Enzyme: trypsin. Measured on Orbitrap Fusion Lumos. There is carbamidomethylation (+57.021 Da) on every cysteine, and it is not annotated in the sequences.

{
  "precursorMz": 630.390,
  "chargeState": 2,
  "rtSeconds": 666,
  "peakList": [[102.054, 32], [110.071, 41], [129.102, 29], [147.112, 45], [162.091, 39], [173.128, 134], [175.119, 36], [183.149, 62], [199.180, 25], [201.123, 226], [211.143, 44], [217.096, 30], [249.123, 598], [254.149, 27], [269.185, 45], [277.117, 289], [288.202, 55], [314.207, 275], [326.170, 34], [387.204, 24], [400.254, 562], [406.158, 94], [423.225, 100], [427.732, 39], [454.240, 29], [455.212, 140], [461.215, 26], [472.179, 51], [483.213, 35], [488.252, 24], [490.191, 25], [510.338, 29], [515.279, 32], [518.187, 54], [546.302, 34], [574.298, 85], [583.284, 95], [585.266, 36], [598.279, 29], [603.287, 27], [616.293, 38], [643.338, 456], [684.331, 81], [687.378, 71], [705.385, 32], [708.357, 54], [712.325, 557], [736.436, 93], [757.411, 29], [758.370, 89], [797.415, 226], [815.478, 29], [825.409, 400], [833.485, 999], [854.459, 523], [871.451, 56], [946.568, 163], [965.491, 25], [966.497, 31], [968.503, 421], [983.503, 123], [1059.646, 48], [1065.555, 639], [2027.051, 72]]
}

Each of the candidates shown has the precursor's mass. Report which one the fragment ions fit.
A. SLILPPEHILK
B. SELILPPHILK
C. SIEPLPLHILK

Choice A (SLILPPEHILK).

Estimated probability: 99%
Peak assignments:
102.054 → imm E
110.071 → imm H
129.102 → y1-H2O
147.112 → y1
173.128 → a2
201.123 → b2
314.207 → b3
461.215 → internal-PPEH
510.338 → y4
574.298 → internal-PPEHI
687.378 → internal-PPEHIL
736.436 → y6
815.478 → y7-H2O
833.485 → y7
946.568 → y8
1059.646 → y9